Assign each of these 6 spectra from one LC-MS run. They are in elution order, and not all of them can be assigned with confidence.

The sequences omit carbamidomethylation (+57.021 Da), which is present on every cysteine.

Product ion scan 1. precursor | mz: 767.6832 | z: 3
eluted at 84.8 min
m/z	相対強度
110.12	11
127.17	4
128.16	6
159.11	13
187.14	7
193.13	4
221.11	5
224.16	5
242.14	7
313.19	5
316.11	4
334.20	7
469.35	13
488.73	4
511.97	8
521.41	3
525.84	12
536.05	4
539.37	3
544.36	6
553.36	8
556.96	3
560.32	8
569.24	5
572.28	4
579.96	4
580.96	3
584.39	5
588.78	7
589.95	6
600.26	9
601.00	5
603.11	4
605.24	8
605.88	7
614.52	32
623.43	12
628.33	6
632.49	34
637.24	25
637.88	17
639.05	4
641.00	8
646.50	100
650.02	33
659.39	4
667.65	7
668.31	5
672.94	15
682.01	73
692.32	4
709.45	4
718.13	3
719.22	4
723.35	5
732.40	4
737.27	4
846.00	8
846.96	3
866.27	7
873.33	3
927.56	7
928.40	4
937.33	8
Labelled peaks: 846.00 [y(15)++] | 927.56 [y(16)++] | 221.11 [b(2)+] | 334.20 [b(3)+] | 732.40 [y(6)-H2O+] | 193.13 [a(2)+] | 110.12 [H immonium]
Peptide matches:
  GYLLYGVTHCGDVDECSINK at M+1 (prob. 0.55)
Neutral mass: 2300.028 Da (M+1 peak)

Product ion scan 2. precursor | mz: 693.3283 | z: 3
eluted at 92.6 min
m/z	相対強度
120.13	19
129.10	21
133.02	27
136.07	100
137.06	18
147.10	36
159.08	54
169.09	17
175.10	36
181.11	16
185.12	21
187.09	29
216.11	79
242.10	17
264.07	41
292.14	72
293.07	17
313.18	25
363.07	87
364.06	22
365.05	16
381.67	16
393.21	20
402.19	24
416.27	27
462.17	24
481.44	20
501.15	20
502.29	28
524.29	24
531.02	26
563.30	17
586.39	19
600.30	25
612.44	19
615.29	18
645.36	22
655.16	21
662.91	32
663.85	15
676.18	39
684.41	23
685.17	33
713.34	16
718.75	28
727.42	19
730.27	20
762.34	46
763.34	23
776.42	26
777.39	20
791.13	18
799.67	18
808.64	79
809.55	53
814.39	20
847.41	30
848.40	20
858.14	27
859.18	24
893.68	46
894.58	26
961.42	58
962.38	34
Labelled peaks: 175.10 [y(1)+] | 416.27 [y(3)+] | 645.36 [y(5)+] | 776.42 [y(6)+] | 847.41 [y(7)+] | 961.42 [y(8)+] | 481.44 [y(8)++] | 531.02 [y(9)++] | 612.44 [y(10)++] | 662.91 [y(11)++] | 808.64 [y(13)++] | 858.14 [y(14)++] | 893.68 [y(15)++] | 292.14 [b(2)+] | 363.07 [b(3)+] | 462.17 [b(4)+] | 133.02 [a(1)+] | 264.07 [a(2)+] | 136.07 [Y immonium] | 364.06 [b(3)+ isotope] | 848.40 [y(7)+ isotope] | 962.38 [y(8)+ isotope]
Peptide matches:
  CMAVYQTYVNAMNDKIR at M+1 (prob. 0.99)
Molecular formula: C88H141N25O27S3 | Calculated mass: 2075.9591 Da | Neutral mass: 2076.963 Da (M+1 peak)

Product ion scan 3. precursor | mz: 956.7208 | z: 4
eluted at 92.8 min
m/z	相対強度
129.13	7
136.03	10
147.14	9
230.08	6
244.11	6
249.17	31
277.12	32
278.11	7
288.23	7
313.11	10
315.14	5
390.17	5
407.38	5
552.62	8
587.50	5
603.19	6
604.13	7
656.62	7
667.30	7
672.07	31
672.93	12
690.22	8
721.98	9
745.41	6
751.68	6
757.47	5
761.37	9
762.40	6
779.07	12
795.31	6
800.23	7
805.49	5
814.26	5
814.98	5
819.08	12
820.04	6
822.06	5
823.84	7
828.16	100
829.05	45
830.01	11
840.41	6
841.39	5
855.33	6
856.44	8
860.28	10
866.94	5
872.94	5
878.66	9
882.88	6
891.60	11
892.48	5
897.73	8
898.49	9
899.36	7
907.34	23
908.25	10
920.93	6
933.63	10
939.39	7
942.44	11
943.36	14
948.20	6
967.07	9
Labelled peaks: 288.23 [y(2)+] | 603.19 [y(4)+] | 690.22 [y(5)+] | 761.37 [y(6)+] | 860.28 [y(7)+] | 672.07 [y(12)++] | 828.16 [y(16)++] | 878.66 [y(17)++] | 907.34 [y(18)++] | 942.44 [y(19)++] | 277.12 [b(2)+] | 390.17 [b(3)+] | 891.60 [b(17)++] | 933.63 [y(19)-H2O++] | 249.17 [a(2)+] | 898.49 [a(8)+] | 136.03 [Y immonium]
Peptide matches:
  IYISNTFSPSKADGDNAGTAGTPGGTPAADKVASWELR at M+1 (prob. 0.95)
Molecular formula: C166H256N46O58 | Calculated mass: 3821.8497 Da | Neutral mass: 3822.854 Da (M+1 peak)

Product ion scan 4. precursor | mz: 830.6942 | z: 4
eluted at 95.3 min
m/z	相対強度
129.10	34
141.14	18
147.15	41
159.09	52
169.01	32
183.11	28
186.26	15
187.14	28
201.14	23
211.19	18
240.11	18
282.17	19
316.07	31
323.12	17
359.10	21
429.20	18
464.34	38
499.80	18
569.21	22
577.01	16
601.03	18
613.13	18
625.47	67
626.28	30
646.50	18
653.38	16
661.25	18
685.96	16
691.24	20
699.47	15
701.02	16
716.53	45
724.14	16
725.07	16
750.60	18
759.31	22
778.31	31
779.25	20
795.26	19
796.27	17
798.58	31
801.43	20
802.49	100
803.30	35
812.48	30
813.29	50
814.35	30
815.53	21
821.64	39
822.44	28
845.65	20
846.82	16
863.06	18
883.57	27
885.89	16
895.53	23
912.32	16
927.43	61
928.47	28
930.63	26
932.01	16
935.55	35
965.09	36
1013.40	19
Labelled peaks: 147.15 [y(1)+] | 359.10 [y(3)+] | 759.31 [y(7)+] | 927.43 [y(9)+] | 464.34 [y(9)++] | 499.80 [y(10)++] | 577.01 [y(12)++] | 625.47 [y(13)++] | 725.07 [y(15)++] | 211.19 [b(2)+] | 282.17 [b(3)+] | 429.20 [b(4)+] | 912.32 [b(27)+++] | 129.10 [y(1)-H2O+] | 863.06 [b(16)-H2O++] | 183.11 [a(2)+] | 845.65 [y(17)++ or y(24)+++] | 1013.40 [y(29)+++ or b(10)-NH3+] | 928.47 [y(9)+ isotope]
Peptide matches:
  LPAFSGVIMNREENAIQKAPGPAPASSPEVLK at M+1 (prob. 0.98)
Molecular formula: C147H240N40O45S | Calculated mass: 3317.7442 Da | Neutral mass: 3318.748 Da (M+1 peak)

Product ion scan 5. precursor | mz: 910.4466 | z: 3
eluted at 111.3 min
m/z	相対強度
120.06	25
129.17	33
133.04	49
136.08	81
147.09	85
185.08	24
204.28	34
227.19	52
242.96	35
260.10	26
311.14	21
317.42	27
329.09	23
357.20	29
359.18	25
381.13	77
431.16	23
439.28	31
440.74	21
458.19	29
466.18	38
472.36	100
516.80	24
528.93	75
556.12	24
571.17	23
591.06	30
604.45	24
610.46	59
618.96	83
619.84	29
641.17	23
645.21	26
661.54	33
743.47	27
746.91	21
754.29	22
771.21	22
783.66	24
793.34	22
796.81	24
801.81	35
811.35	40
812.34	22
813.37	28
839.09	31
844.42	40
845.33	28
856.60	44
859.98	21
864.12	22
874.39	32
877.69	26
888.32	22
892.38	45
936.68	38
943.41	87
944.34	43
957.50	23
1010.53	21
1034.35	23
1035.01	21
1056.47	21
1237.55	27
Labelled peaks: 147.09 [y(1)+] | 466.18 [y(4)+] | 811.35 [y(7)+] | 1010.53 [y(9)+] | 618.96 [y(11)++] | 844.42 [b(11)+] | 1056.47 [b(13)+] | 528.93 [b(13)++] | 610.46 [b(14)++] | 859.98 [b(18)++] | 129.17 [y(1)-H2O+] | 793.34 [y(7)-H2O+] | 943.41 [b(12)+ or y(16)++] | 120.06 [F immonium] | 136.08 [Y immonium] | 812.34 [y(7)+ isotope] | 845.33 [b(11)+ isotope]
Peptide matches:
  GPAGPGPGPGVVLYLCPEAQCGQTFAK at M+1 (prob. 0.90)
Molecular formula: C121H186N32O36S2 | Calculated mass: 2727.3149 Da | Neutral mass: 2728.318 Da (M+1 peak)

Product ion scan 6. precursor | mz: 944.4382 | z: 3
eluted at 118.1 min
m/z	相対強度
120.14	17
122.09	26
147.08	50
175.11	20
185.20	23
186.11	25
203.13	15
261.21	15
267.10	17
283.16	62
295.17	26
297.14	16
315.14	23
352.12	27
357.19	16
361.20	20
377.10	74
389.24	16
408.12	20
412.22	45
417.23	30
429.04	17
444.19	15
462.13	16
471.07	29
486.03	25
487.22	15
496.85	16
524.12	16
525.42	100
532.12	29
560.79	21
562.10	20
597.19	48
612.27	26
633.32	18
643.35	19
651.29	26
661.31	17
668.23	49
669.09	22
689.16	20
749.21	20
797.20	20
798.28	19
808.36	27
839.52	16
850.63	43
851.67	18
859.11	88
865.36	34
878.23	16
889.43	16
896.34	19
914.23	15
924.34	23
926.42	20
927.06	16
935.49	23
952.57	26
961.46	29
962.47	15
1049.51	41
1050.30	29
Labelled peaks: 175.11 [y(1)+] | 417.23 [y(3)+] | 532.12 [y(4)+] | 661.31 [y(5)+] | 808.36 [y(6)+] | 865.36 [y(7)+] | 952.57 [y(8)+] | 1049.51 [y(9)+] | 525.42 [y(9)++] | 560.79 [y(10)++] | 859.11 [y(16)++] | 295.17 [b(2)+] | 352.12 [b(3)+] | 612.27 [b(5)+] | 651.29 [b(6)-H2O+] | 896.34 [b(9)-H2O+] | 267.10 [a(2)+] | 120.14 [F immonium]
Peptide matches:
  M[+15.9949]FGFLGTSGSLPGQEGQAPSGFEDLER at M+1 (prob. 0.99)
Molecular formula: C123H184N32O43S | Calculated mass: 2829.2916 Da | Neutral mass: 2830.293 Da (M+1 peak)

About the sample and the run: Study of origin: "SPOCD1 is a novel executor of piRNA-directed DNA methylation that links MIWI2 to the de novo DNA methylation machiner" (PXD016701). The material is from Mus musculus. The study asks how the piRNA-guided protein MIWI2 directs de novo DNA methylation of young transposable elements in male foetal germ cells. Anti-HA affinity purifications from foetal testes of mice carrying HA-tagged SPOCD1 were compared with the same purification from wild-type testes to find SPOCD1-associated proteins, with lysates treated with benzonase. Digestion: trypsin. Spectra were recorded on Orbitrap Fusion Lumos using HCD fragmentation. Low-resolution MS/MS; allow 0.5 m/z on fragment masses.